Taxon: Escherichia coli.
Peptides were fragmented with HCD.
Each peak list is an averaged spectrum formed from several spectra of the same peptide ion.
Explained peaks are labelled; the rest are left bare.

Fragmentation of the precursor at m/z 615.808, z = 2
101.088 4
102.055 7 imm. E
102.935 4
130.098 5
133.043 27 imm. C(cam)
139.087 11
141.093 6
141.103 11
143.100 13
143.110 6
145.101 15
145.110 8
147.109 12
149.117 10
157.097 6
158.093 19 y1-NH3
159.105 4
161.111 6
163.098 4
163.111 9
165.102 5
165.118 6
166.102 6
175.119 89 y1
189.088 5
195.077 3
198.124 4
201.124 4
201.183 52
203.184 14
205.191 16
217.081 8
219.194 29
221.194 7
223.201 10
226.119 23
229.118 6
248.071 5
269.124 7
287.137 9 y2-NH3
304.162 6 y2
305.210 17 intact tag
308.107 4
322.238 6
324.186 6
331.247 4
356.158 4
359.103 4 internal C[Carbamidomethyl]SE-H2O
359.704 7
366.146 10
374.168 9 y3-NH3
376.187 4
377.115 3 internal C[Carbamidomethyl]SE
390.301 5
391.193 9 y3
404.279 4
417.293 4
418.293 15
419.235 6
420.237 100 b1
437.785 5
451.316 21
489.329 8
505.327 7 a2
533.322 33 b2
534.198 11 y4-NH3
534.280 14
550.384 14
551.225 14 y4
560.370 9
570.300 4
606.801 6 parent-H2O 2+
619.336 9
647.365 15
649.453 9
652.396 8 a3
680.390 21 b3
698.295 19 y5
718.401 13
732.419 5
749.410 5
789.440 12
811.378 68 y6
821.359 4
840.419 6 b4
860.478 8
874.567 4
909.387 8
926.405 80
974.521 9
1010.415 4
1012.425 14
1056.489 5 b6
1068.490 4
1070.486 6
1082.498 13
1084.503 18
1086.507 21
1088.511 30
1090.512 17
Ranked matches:
1. [iTRAQ8plex]-DLFC[Carbamidomethyl]SER - 99%
Chemical formula: C45[13C]7H83N14[15N]O17S; Backbone bonds with an ion: 6 of 6; Source protein: NAD(P)H-flavin reductase (fre, P0AEN1); Location: 212-218; Residues whose order the peaks leave open: none